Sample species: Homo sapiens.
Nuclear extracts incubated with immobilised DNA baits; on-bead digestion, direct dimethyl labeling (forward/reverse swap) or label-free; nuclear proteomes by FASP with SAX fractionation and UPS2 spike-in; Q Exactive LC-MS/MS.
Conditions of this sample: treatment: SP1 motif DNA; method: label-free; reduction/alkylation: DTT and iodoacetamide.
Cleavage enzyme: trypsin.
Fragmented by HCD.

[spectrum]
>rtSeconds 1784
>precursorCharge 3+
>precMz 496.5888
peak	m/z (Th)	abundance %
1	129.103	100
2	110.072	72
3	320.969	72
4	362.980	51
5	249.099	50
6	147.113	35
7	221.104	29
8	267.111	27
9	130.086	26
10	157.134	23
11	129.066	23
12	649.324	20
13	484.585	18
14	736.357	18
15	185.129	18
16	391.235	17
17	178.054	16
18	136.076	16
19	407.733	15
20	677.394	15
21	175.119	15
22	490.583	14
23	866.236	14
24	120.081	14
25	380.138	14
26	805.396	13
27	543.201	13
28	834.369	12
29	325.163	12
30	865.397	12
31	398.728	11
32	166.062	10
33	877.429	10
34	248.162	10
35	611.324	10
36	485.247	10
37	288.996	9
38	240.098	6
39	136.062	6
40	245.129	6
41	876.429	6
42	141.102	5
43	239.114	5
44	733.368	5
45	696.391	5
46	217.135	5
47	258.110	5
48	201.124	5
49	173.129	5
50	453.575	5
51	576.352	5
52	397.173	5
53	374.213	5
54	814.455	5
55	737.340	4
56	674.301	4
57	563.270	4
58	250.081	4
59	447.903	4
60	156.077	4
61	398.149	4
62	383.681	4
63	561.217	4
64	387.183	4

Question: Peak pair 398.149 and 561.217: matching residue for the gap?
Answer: gap=163.068; residue=tyrosine (Y); residue mass=163.063

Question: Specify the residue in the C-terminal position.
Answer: That is lysine (K).

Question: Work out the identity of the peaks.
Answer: 147.113 [y1 +K]; 391.235 [y3 +PF]; 576.352 [y5 +GK]; 677.394 [y6 +T]; 814.455 [y7 +H]; 407.733 [y7²⁺]; 611.324 [y10²⁺ +MYI]; 453.575 [y11³⁺ +H]; 267.111 [b2 +EH]; 398.149 [b3 +M]; 561.217 [b4 +Y]; 674.301 [b5 +I]; 129.103 [y1-H2O]; 130.086 [y1-NH3]; 374.213 [y3-NH3]; 398.728 [y7-H2O²⁺]; 249.099 [b2-H2O]; 380.138 [b3-H2O]; 543.201 [b4-H2O]; 397.173 [b6-H2O²⁺]; 239.114 [a2]; 490.583 [precursor-H2O³⁺]; 110.072 [Imm-H]; 120.081 [Imm-F]; 136.076 [Imm-Y]

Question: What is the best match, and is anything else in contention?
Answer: EHMYIHTGKPFK [very high, 99%]